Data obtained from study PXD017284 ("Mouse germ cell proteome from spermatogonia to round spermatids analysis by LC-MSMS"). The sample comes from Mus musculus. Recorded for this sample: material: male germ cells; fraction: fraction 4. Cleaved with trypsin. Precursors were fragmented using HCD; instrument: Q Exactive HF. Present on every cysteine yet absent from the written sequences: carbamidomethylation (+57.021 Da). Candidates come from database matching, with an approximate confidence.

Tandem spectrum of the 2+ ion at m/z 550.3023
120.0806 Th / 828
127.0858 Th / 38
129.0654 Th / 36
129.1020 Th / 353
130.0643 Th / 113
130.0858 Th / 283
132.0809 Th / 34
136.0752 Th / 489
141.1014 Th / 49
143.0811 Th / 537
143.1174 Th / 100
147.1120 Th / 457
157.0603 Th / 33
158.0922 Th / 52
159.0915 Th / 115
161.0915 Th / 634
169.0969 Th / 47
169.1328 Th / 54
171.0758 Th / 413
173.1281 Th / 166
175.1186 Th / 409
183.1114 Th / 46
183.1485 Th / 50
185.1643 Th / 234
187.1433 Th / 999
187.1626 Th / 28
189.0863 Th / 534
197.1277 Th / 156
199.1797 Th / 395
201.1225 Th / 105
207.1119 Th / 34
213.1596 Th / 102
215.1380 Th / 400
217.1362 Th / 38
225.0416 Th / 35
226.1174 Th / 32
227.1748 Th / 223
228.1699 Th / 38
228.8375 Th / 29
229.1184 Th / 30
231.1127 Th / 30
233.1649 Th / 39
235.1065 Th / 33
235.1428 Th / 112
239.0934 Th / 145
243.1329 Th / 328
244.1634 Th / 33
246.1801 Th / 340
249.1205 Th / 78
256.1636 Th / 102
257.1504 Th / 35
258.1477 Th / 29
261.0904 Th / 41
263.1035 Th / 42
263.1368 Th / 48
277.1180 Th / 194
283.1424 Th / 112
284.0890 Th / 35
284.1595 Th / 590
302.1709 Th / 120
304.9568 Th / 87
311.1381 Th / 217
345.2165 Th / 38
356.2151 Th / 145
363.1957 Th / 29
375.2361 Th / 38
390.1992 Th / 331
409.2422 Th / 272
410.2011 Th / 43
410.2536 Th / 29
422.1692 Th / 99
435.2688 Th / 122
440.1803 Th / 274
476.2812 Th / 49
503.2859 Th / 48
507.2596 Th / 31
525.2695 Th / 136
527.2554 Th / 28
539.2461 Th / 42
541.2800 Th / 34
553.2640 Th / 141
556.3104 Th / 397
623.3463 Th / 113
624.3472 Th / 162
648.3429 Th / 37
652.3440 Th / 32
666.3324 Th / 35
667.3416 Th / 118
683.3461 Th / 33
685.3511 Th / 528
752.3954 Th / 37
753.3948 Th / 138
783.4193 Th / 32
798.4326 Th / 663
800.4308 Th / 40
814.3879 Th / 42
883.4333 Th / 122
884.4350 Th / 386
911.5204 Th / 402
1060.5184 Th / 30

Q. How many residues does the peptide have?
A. The peptide is 9 residues long.

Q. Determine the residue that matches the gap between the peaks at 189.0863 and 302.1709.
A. The spacing comes out at 113.0846. That corresponds to leucine or isoleucine (L/I), residue mass 113.0841.

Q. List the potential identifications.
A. STLLEFYVK - 99%

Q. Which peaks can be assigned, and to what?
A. 187.1433 internal-TL-CO, 120.0806 immonium F, 798.4326 y6, 161.0915 a2, 284.1595 b3-H2O, 189.0863 b2, 685.3511 y5, 136.0752 immonium Y, 147.1120 y1, 171.0758 b2-H2O, 911.5204 y7, 215.1380 internal-TL, 556.3104 y4, 199.1797 internal-LL-CO, 129.1020 y1-H2O, 246.1801 y2, 390.1992 internal-LEF, 243.1329 internal-LE, 130.0858 y1-NH3, 440.1803 internal-EFY, 409.2422 y3, 227.1748 internal-LL, 311.1381 internal-FY, 277.1180 internal-EF, 197.1277 internal-TL-H2O, 356.2151 internal-LLE, 553.2640 internal-LEFY, 302.1709 b3, 667.3416 y5-H2O, 235.1428 internal-YV-CO, 283.1424 internal-FY-CO, 422.1692 internal-EFY-H2O, 249.1205 internal-EF-CO, 503.2859 internal-LLEF, 263.1368 internal-YV, 539.2461 internal-EFYV, 228.1699 y2-H2O

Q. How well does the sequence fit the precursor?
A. Expected m/z 550.3053; deviation -5.5 ppm.

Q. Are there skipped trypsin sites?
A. No.